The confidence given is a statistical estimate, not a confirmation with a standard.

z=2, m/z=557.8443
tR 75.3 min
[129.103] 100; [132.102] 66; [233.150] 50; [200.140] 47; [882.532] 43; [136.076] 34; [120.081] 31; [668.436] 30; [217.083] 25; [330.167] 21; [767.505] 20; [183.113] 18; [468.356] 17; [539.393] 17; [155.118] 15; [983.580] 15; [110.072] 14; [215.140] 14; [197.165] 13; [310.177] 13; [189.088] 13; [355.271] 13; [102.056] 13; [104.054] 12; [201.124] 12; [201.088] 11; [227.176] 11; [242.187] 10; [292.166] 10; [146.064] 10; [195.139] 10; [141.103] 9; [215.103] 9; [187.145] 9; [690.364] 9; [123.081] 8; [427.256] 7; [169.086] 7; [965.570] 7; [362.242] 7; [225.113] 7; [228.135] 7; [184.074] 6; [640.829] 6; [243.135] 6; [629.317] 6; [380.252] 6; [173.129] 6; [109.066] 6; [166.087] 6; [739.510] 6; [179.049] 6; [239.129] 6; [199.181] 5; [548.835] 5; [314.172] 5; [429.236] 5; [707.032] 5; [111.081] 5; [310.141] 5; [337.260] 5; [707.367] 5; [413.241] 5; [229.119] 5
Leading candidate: KLLLAEVDTL (99%)
Modifications: none; Elemental formula: C51H91N11O16; Precursor mass error: +8.5 ppm; Explained intensity: 41%; Bond coverage: 8 of 9; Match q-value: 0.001; Protein: Glycerol-3-phosphate phosphatase (Pgp, Q8CHP8); Location: 22-31; Organism: Mus musculus; Precursor neutral mass: 1113.674 Da; Order not shown by the fragments: K1-L2
Marked peaks:
y1: 132.102
y2: 233.150
b2: 242.187
b3: 355.271
b4: 468.356
b5: 539.393
b6: 668.436
b7: 767.505
b8: 882.532
b9: 983.580
y2-H2O: 215.140
y3-H2O: 330.167
y4-H2O: 429.236
y6-H2O: 629.317
b3-H2O: 337.260
b9-H2O: 965.570
a7: 739.510
precursor-H2O 2+: 548.835
int(LAE): 314.172
int(LAEV): 413.241
int(LLAE): 427.256
E immonium: 102.056

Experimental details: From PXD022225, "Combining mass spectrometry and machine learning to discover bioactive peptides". Organism of origin: Mus musculus. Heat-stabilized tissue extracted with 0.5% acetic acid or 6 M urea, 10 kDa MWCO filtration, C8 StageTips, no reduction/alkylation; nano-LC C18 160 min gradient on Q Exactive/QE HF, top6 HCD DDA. Sample details: material: brain; strain: C57BL/KS; genotype: Lepr db/+; health: lean control; time: age 15 weeks. Keep in mind that nobody digested this sample with a protease before measuring it. Which fragmentation method? HCD.